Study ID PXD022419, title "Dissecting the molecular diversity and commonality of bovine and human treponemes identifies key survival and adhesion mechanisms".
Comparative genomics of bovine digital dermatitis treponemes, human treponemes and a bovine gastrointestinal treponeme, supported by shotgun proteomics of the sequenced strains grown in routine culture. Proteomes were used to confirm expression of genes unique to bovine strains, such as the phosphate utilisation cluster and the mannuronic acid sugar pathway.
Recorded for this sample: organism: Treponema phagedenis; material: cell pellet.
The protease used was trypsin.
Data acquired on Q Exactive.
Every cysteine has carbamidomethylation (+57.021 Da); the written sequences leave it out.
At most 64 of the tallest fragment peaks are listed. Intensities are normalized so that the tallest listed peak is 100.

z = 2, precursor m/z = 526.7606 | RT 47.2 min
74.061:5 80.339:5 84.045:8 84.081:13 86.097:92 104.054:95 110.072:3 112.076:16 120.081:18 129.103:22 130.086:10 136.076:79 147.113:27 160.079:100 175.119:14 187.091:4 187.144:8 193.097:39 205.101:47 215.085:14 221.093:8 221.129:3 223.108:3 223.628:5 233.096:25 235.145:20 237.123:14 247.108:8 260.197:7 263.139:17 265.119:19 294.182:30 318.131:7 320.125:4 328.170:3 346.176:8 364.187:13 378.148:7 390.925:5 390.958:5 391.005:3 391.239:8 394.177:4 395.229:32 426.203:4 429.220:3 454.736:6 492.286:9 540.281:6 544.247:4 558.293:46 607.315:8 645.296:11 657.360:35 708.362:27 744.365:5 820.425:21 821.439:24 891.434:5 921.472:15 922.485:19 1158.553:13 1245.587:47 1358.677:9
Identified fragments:
147.113	y1 +K
294.182	y2 +F
395.229	y3 +T
558.293	y4 +Y
657.360	y5 +V
820.425	y6 +Y
921.472	y7 +T
233.096	b2 +MT
129.103	y1-H2O
130.086	y1-NH3
540.281	y4-H2O
215.085	b2-H2O
378.148	b3-H2O
205.101	a2
235.145	YV-CO internal
237.123	TY-CO internal
247.108	TY-H2O internal
263.139	YV internal
265.119	TY internal
346.176	TYV-H2O internal
364.187	TYV internal
426.203	YVY internal
74.061	Imm-T
84.081	Imm-K-NH3
104.054	Imm-M
120.081	Imm-F
136.076	Imm-Y
Candidate sequences:
1) MTYVYTFK 0.99
PTMs: none | Theoretical neutral mass: 1051.5049 Da | Precursor error: +1.7 ppm | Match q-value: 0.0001 | Precursor neutral mass: 1051.507 Da | Residues whose order the peaks leave open: none
Likely co-fragmented peptide: MTITDTMLK, 2+, precursor 527.27. Ions: y2 260.197, y3 391.239, y4 492.286, y5 607.315, y6 708.362, y7 821.439